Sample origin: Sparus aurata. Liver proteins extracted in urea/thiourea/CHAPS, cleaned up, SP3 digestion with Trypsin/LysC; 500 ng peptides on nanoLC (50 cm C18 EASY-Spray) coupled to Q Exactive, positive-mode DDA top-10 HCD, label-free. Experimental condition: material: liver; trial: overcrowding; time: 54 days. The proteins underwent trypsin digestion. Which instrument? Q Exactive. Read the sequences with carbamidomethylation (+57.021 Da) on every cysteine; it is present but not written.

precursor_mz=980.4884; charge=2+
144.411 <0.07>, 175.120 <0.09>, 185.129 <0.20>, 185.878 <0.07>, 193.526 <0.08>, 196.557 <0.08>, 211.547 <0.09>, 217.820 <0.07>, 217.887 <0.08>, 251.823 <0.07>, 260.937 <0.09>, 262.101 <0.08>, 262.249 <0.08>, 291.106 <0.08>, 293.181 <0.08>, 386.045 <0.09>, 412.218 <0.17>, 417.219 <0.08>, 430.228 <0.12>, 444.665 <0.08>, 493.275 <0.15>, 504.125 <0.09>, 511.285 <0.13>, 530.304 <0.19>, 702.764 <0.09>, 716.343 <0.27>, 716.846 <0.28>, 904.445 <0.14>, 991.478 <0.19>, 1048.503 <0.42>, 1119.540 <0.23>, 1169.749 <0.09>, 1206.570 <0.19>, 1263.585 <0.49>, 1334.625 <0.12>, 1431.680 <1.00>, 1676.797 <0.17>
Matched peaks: {"y(15)": 1431.680, "y(13)": 1263.585, "y(10)": 1048.503, "y(15)++ isotope": 716.846, "y(15)++": 716.343, "y(11)": 1119.540, "b(2)": 185.129, "y(9)": 991.478, "y(4)": 530.304, "y(12)": 1206.570, "y(18)": 1676.797, "y(8)": 904.445, "b(6)-H2O": 511.285, "y(14)": 1334.625, "y(1)": 175.120, "y(3)": 417.219}
Plausible peptides:
1. LAVTGSPAGSAGSGTTDLNQR (prob. 99%)
Mods: none | Formula: C79H134N26O32 | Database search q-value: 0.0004 | Protein: Glutaredoxin 3 (GLRX3, A0A671W679) | Species: Sparus aurata | Residues whose order the peaks leave open: L1-A2, T4-S6, G14-D17, N19-Q20